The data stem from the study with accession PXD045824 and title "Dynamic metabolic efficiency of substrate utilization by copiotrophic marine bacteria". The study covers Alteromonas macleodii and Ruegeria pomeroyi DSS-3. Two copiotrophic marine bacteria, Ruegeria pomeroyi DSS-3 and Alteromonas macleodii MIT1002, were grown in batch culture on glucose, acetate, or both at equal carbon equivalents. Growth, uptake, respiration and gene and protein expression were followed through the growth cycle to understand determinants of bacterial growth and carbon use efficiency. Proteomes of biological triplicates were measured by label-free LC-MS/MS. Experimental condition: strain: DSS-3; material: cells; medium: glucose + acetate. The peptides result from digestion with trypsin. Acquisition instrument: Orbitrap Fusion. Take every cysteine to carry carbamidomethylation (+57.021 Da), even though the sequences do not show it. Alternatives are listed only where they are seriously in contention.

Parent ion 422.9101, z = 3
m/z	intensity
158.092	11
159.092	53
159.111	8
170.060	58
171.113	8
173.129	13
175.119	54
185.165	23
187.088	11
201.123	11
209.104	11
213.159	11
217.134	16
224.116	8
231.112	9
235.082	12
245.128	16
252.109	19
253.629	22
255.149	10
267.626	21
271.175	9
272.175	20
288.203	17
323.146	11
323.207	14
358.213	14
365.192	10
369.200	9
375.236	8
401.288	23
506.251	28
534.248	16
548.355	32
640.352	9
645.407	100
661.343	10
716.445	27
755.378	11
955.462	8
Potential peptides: {"WINHAPFLLR": "firm"}
Formula: C62H91N17O12 | Calculated monoisotopic mass: 1265.7033 Da | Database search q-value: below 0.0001 | Protein match: Heparinase II/III-like C-terminal domain-containing protein (SPO3375, Q5LN37) | Residues: 129-138 | Organism: Ruegeria pomeroyi | Observed mass: 1265.708 Da | Order not fixed by the main ion series: W1-H4
Annotated peaks:
158.092 y1-NH3
159.092 W immonium
175.119 y1
209.104 int(HA)
217.134 int(PF-CO)
224.116 int(NH-CO)
245.128 int(PF)
252.109 int(NH)
267.626 b4-NH3++
271.175 y2-NH3
272.175 a2
288.203 y2
323.146 int(NHA)
323.207 y5++
358.213 int(PFL)
365.192 int(INH)
401.288 y3
534.248 b4-NH3
548.355 y4
645.407 y5
716.445 y6